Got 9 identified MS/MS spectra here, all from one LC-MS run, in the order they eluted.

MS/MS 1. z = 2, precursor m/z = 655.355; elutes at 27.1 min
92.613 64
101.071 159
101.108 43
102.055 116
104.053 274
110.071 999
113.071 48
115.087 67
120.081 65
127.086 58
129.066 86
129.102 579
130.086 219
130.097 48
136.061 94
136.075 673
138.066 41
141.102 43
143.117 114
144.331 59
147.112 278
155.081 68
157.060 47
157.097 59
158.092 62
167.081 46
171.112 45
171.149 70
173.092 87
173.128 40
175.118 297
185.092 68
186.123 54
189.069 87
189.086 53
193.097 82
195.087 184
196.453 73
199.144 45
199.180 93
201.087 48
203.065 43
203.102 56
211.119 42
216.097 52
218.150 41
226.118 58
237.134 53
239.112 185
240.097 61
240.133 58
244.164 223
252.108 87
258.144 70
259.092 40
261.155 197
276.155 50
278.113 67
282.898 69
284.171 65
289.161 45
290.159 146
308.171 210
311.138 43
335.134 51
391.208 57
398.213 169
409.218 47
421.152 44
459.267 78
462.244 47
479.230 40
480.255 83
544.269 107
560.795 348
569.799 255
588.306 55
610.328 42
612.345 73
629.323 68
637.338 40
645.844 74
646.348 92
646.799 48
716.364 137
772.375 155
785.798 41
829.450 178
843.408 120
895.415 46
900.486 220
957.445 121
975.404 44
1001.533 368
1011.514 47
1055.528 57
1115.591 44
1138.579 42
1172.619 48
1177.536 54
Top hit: AVHTAIQEGINR isolated at M+1
Probability correct: 0.99
Other contenders: none
Explained intensity: 38%; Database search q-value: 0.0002; Protein match: Long-chain-fatty-acid--CoA ligase ACSBG2 (ACSBG2, A0A671WSG9); Position in protein: 688-699
Assignments: 101.071 [immonium Q], 102.055 [immonium E], 110.071 [immonium H], 143.117 [a2], 158.092 [y1-NH3], 171.112 [b2], 175.118 [y1], 289.161 [y2], 290.159 [b3-H2O], 308.171 [b3], 391.208 [b4-H2O], 409.218 [b4], 459.267 [y4], 462.244 [b5-H2O], 480.255 [b5], 560.795 [y10-H2O^2], 569.799 [y10^2], 588.306 [y5], 610.328 [y11-H2O^2], 645.844 [parent-H2O^2], 646.348 [parent-H2O^2 M+1], 716.364 [y6], 829.450 [y7], 900.486 [y8], 1001.533 [y9]

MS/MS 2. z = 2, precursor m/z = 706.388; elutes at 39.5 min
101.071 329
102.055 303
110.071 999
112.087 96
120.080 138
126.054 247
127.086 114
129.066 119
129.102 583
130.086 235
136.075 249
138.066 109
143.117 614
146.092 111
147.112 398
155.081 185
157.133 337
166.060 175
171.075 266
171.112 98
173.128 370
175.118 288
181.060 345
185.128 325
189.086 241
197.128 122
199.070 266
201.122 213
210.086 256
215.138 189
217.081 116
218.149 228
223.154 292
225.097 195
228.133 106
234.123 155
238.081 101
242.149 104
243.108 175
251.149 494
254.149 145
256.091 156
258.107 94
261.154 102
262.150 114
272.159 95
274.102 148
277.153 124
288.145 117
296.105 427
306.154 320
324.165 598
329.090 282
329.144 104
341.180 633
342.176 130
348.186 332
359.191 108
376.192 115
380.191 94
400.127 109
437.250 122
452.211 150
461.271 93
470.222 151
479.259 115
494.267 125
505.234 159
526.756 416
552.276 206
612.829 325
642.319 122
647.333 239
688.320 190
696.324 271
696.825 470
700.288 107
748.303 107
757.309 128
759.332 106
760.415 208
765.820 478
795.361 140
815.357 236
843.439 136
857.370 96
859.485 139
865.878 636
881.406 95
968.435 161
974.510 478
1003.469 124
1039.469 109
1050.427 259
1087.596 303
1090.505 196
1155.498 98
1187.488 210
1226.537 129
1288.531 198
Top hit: VSHIDVITAEQAK isolated at M+1
Probability correct: 0.99
Other contenders: none
Explained intensity: 28%; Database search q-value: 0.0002; Protein match: Structural maintenance of chromosomes protein (SMC3, A0A671VZ42); Position in protein: 1195-1207
Assignments: 101.071 [immonium Q], 102.055 [immonium E], 110.071 [immonium H], 129.102 [y1-H2O], 130.086 [y1-NH3], 147.112 [y1], 201.122 [y2-NH3], 218.149 [y2], 306.154 [b3-H2O], 324.165 [b3], 329.144 [int AEQ], 437.250 [b4], 552.276 [b5], 612.829 [y11^2], 647.333 [y6], 760.415 [y7], 859.485 [y8], 974.510 [y9], 1087.596 [y10]

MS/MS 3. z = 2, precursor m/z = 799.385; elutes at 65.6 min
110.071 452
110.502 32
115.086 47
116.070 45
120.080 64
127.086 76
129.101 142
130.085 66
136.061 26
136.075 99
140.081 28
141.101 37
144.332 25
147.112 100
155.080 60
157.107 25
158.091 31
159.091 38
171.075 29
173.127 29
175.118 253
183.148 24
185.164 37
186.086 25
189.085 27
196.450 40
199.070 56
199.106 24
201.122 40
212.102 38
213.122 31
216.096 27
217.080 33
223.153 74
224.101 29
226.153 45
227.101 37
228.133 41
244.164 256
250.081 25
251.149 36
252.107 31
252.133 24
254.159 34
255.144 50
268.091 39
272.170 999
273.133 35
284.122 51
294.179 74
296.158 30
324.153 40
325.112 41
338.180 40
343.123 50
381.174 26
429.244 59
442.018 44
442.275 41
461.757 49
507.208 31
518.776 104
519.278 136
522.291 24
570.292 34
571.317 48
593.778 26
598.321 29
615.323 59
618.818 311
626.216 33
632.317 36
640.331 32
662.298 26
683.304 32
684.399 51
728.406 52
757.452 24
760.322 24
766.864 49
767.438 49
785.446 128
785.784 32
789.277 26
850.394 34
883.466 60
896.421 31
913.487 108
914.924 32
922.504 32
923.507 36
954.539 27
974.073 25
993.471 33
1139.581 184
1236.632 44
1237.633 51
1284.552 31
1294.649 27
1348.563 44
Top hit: ESSGPPEGQLWGQPK isolated at M+1
Probability correct: 0.99
Other contenders: none
Explained intensity: 28%; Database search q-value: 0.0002; Protein match: Nipped-B protein (NIPBL, A0A671VCF3); Position in protein: 691-705
Assignments: 129.101 [y1-H2O], 130.085 [y1-NH3], 147.112 [y1], 159.091 [immonium W], 189.085 [a2], 199.070 [b2-H2O], 217.080 [b2], 226.153 [y2-H2O], 244.164 [y2], 252.133 [int GPP], 284.122 [int PEG], 324.153 [int PPE], 343.123 [b4-H2O], 381.174 [int GPPE], 429.244 [y4], 570.292 [y10^2], 615.323 [y5], 618.818 [y11^2], 728.406 [y6], 913.487 [y8], 1139.581 [y10], 1236.632 [y11], 1237.633 [y11 M+1]

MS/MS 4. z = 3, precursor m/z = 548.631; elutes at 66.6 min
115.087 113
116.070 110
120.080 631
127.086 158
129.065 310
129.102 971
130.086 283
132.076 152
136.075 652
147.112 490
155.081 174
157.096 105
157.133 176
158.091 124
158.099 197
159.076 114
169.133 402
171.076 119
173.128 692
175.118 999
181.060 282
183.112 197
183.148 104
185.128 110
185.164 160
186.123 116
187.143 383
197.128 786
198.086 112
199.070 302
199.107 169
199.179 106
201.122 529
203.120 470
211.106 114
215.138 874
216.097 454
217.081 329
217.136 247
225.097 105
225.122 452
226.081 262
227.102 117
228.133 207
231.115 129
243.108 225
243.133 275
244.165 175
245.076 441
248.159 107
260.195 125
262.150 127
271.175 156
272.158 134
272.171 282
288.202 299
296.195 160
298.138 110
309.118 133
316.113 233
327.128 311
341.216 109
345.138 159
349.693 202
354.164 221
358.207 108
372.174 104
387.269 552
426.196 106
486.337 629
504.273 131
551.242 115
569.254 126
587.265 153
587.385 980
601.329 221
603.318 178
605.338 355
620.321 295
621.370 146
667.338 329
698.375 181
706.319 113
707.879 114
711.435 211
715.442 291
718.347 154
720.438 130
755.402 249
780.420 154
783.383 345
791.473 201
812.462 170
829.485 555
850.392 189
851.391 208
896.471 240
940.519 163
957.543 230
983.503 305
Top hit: ELESQVQNQTVVLR isolated at M+1
Probability correct: 0.99
Other contenders: none
Explained intensity: 29%; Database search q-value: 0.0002; Protein match: Keratin, type II cytoskeletal 8 (LOC115577207, A0A671WU88); Position in protein: 180-193
Assignments: 158.091 [y1-NH3], 175.118 [y1], 215.138 [a2], 225.122 [b2-H2O], 243.133 [b2], 271.175 [y2-NH3], 288.202 [y2], 327.128 [int ESQ-H2O], 345.138 [int ESQ], 354.164 [b3-H2O], 372.174 [b3], 387.269 [y3], 486.337 [y4], 569.254 [b5-H2O], 587.265 [b5], 587.385 [y5], 715.442 [y6], 812.462 [y7-NH3], 829.485 [y7], 940.519 [y8-NH3], 957.543 [y8]

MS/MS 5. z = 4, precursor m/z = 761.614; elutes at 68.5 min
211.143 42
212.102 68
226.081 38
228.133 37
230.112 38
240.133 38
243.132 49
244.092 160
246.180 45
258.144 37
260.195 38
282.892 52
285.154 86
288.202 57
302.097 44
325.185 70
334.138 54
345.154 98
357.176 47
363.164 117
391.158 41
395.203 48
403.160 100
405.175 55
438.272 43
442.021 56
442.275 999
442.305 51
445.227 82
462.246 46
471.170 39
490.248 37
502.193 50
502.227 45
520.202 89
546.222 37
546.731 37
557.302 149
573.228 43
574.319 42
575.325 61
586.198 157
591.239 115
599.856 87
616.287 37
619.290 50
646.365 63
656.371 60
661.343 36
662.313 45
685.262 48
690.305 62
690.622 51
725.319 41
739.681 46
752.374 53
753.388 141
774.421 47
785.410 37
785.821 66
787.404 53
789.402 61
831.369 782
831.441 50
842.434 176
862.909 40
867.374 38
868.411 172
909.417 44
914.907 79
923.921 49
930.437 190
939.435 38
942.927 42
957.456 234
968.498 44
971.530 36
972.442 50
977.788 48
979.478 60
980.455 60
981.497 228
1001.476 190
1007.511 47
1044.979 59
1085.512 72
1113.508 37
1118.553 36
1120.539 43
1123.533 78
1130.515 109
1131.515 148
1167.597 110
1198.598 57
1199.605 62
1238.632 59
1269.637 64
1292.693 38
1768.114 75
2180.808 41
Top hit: LPNIHAQQGNSC[Carbamidomethyl]TSEHALQN[Deamidated]GEVDPAVR
Probability correct: 0.99
Other contenders: none
Explained intensity: 29%; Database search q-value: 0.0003; Protein match: Aminoacyl tRNA synthetase complex interacting multifunctional protein 2 (AIMP2, A0A671XE01); Position in protein: 25-52
Assignments: 211.143 [b2], 302.097 [int N[Deamidated]GE], 325.185 [b3], 357.176 [int LQN[Deamidated]], 438.272 [b4], 442.275 [y4], 462.246 [int PNIH], 557.302 [y5], 575.325 [b5], 646.365 [b6], 656.371 [y6], 774.421 [b7], 785.410 [y7], 842.434 [y8], 914.907 [b17-NH3^2], 957.456 [y9], 1085.512 [y10], 1198.598 [y11], 1199.605 [y11 M+1], 1269.637 [y12]

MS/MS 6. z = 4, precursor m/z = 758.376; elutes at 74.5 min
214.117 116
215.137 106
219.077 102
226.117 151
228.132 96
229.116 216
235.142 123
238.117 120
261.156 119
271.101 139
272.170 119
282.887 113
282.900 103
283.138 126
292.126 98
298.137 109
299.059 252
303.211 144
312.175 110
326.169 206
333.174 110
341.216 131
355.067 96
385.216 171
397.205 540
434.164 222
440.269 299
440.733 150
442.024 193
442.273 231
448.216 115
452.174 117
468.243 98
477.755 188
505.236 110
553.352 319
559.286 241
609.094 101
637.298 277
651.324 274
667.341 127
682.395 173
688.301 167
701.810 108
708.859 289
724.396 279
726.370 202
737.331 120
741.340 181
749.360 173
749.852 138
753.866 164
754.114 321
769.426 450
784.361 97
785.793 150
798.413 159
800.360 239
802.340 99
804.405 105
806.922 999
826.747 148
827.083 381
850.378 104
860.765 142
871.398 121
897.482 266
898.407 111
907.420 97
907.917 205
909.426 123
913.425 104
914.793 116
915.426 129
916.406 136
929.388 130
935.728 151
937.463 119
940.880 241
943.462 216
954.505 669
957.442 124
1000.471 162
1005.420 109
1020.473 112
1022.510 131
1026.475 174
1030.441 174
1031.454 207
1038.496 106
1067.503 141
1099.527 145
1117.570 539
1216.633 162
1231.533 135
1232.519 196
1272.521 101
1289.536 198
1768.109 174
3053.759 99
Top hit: NSSYVHGGLDSN[Deamidated]GKPVEAVYGQSEIHKR isolated at M+1
Probability correct: 0.85
Other contenders: none
Explained intensity: 52%; Protein match: GTPase activating protein (SH3 domain) binding protein 1 (G3BP1, A0A671US19); Position in protein: 37-64
Assignments: 228.132 [int GGL], 229.116 [int LD], 271.101 [b3-H2O], 303.211 [y2], 326.169 [int PVE], 385.216 [y6^2], 397.205 [int PVEA], 434.164 [b4-H2O], 440.269 [y3], 440.733 [y7-NH3^2], 448.216 [int VYGQ], 452.174 [b4], 477.755 [y8^2], 553.352 [y4], 559.286 [y9^2], 667.341 [y18^3], 682.395 [y5], 688.301 [b6], 708.859 [y12^2], 753.866 [parent-NH3^4], 754.114 [parent-NH3^4 M+1], 769.426 [y6], 798.413 [y14-NH3^2], 802.340 [b8], 806.922 [y14^2], 827.083 [y23^3], 897.482 [y7], 898.407 [b9-NH3], 907.420 [b18^2], 907.917 [b18^2 M+1], 915.426 [b9], 943.462 [y26^3], 954.505 [y8], 1030.441 [b10], 1117.570 [y9], 1216.633 [y10], 1232.519 [b12], 1289.536 [b13]

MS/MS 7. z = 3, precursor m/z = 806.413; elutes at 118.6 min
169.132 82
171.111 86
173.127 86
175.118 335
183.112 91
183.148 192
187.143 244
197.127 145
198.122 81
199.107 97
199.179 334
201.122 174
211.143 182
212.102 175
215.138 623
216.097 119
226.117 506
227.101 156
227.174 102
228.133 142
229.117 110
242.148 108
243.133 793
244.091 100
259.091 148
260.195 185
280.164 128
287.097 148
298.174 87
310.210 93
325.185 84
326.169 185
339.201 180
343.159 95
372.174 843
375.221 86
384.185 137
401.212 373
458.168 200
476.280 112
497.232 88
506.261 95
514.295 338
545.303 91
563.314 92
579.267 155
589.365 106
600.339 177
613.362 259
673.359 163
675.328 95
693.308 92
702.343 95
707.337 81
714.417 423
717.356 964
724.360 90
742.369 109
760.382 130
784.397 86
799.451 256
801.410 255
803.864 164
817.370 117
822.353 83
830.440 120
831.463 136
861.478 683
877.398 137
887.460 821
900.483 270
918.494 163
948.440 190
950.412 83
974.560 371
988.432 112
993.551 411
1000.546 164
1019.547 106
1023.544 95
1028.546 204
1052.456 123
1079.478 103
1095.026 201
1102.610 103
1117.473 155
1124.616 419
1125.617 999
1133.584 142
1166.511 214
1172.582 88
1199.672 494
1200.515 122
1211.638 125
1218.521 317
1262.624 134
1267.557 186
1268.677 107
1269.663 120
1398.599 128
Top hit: LLGFMRPDGANSQQVQQELQR isolated at M+2
Probability correct: 0.90
Other contenders: none
Explained intensity: 12%; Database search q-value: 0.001; Protein match: Nuclear pore complex protein Nup155 (NUP155, A0A671YH61); Position in protein: 720-740
Assignments: 175.118 [y1], 199.179 [a2], 227.174 [b2], 401.212 [y6^2], 506.261 [y8-NH3^2], 545.303 [y4], 673.359 [y5], 784.397 [y6-NH3], 801.410 [y6], 900.483 [y7], 1028.546 [y8], 1095.026 [y19^2], 1172.582 [b11]
Apparently also in the isolation window: KIEEAMDGNETPQLFTVLPER/3 at m/z 806.41, with 514.295 [y4], 613.362 [y5], 702.343 [b6], 817.370 [b7], 861.478 [y7], 974.560 [y8], 988.432 [b9], 1117.473 [b10], 1199.672 [y10], 1218.521 [b11]

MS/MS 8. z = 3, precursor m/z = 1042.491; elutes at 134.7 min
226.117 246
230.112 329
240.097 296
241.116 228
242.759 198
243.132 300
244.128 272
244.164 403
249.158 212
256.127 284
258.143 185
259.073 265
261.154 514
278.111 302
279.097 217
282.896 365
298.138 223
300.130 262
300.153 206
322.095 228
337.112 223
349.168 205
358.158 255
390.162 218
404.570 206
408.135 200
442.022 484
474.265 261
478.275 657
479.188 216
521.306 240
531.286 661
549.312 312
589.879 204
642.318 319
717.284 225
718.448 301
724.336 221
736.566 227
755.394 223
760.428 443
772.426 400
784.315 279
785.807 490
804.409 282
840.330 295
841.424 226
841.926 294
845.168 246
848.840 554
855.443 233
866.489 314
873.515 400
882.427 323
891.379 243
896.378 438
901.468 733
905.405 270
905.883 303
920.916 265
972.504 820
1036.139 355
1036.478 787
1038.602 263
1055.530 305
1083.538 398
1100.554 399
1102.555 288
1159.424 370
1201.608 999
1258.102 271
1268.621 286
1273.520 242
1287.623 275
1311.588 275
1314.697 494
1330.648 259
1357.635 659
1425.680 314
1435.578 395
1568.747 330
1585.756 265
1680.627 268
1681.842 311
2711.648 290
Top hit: QM[Oxidation]ENADAERDIYDELLTQAEIQGNVNK isolated at M+2
Probability correct: 0.90
Other contenders: none
Explained intensity: 39%; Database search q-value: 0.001; Protein match: IQ motif containing GTPase activating protein 1 (IQGAP1, A0A671W2W0); Position in protein: 371-397
Assignments: 244.128 [y2-NH3], 259.073 [b2-NH3], 261.154 [y2], 300.130 [int QGN], 358.158 [int DEL], 408.135 [int YDE], 474.265 [y4], 531.286 [y5], 642.318 [y6-NH3], 755.394 [y7-NH3], 772.426 [y7], 784.315 [b13^2], 840.330 [b14-NH3^2], 848.840 [b14^2], 896.378 [b15-H2O^2], 901.468 [y8], 972.504 [y9], 1036.139 [parent-NH3^3], 1036.478 [parent-NH3^3 M+1], 1083.538 [y10-NH3], 1100.554 [y10], 1159.424 [b10-NH3], 1201.608 [y11], 1314.697 [y12], 1435.578 [b12-NH3]

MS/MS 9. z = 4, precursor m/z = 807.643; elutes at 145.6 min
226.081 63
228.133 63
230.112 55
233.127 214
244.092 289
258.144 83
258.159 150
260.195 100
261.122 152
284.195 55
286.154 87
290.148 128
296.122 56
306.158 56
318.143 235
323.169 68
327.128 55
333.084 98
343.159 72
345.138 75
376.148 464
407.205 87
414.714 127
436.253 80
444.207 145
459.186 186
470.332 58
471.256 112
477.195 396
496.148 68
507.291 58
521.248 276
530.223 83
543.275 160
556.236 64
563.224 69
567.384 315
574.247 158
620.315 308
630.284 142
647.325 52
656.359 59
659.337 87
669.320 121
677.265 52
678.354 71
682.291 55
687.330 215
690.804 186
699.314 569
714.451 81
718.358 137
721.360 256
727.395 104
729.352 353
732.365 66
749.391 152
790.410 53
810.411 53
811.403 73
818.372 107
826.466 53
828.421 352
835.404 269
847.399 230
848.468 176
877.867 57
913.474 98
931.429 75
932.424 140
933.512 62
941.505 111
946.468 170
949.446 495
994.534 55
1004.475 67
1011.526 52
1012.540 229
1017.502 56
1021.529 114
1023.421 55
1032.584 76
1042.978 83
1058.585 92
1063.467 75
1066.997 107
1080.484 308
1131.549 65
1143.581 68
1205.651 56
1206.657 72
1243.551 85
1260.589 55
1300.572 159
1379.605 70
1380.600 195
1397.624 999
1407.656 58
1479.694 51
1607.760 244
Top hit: WVDTQVVLAMPYDTPIPGYMNNTVNTMR isolated at M+1
Probability correct: 0.99
Other contenders: none
Explained intensity: 63%; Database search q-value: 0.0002; Protein match: Alpha-1,4 glucan phosphorylase (PYGL, A0A671WE08); Position in protein: 216-243
Assignments: 228.133 [int QV], 230.112 [int TQ], 233.127 [int PY-CO], 258.159 [a2], 261.122 [int PY], 284.195 [int VLA], 286.154 [b2], 306.158 [y2], 318.143 [int PGY], 327.128 [int DTQ-H2O], 345.138 [int DTQ], 376.148 [int PYD], 407.205 [y3], 444.207 [int VDTQ], 477.195 [int PYDT], 521.248 [y4], 563.224 [int PGYMN], 574.247 [int PYDTP], 620.315 [y5], 630.284 [b5], 677.265 [int PGYMNN], 687.330 [int PYDTPI], 690.804 [y12-NH3^2], 699.314 [y12^2], 721.360 [y6], 729.352 [b6], 810.411 [b7-H2O], 818.372 [y7-NH3], 828.421 [b7], 835.404 [y7], 931.429 [y8-H2O], 932.424 [y8-NH3], 941.505 [b8], 949.446 [y8], 994.534 [b9-H2O], 1012.540 [b9], 1063.467 [y9-NH3], 1080.484 [y9], 1143.581 [b10], 1243.551 [y10], 1300.572 [y11], 1379.605 [y12-H2O], 1380.600 [y12-NH3], 1397.624 [y12], 1607.760 [y14]

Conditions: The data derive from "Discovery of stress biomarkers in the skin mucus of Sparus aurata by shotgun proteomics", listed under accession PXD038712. The sample material stems from Sparus aurata. Sample details: material: skin mucus; treatment: hypoxia. For digestion, trypsin was used. For these measurements the instrument was Q Exactive.